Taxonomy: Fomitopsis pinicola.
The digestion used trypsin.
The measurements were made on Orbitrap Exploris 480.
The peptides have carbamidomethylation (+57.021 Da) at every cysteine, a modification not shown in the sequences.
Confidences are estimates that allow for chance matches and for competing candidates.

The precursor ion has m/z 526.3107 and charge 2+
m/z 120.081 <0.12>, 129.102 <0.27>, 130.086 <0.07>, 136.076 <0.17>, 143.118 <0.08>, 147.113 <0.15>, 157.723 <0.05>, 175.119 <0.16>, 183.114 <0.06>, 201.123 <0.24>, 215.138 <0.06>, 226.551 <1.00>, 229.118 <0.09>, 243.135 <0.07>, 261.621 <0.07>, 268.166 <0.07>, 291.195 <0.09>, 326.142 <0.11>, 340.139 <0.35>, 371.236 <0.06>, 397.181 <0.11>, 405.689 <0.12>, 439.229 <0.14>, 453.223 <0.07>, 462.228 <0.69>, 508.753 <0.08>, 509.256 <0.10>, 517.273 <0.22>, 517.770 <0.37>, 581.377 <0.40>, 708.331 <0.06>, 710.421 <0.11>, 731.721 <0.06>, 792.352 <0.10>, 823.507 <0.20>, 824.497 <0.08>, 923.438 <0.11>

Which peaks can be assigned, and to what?
175.119 is y1, 201.123 is a2, 229.118 is b2, 291.195 is y5²⁺, 371.236 is y3, 581.377 is y5, 710.421 is y6, 823.507 is y7

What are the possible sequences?
EVLEPLPVR - very strong

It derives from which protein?
Cytidyltransferase-like domain-containing protein (FOMPIDRAFT_1043061, S8FEG1, Fomitopsis schrenkii), residues 231 to 239.

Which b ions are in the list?
b2.